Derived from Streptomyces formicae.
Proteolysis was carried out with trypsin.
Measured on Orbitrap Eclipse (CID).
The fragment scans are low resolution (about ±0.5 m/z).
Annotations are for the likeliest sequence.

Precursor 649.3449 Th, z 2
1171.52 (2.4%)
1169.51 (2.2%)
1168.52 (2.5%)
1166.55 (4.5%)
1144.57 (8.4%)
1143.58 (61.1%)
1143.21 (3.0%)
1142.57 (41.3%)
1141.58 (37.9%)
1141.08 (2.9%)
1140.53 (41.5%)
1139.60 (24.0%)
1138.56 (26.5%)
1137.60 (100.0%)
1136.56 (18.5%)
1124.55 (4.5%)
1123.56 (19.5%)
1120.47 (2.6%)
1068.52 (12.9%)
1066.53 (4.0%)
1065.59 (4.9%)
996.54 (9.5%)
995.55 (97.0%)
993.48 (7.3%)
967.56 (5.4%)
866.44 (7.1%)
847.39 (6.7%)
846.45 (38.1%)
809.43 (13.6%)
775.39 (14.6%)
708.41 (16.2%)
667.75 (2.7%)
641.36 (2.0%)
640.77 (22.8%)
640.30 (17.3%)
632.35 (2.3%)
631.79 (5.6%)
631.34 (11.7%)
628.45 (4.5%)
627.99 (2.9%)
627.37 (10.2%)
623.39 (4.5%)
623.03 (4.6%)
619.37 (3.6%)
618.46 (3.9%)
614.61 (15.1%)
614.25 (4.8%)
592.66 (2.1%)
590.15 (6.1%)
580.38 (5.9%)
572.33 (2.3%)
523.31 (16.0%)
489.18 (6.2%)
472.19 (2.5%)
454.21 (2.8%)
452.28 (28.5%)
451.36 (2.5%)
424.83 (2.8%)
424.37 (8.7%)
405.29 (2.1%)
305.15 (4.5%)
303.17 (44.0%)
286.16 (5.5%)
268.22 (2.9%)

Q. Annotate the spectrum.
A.
303.17 y2+
489.18 y4+
775.39 y7+
846.45 y8+
452.28 b1+
523.31 b2+
580.38 b3+
708.41 b4+
809.43 b5+
866.44 b6+
995.55 b7+
1123.56 b8+
286.16 y2-NH3+
472.19 y4-NH3+
572.33 y5-H2O+
424.37 a1+
967.56 a7+
640.30 p-H2O++
847.39 y8+ 13C
996.54 b7+ 13C
1124.55 b8+ 13C

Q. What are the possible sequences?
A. (tmtpro)-FAGQTGEQR (very strong)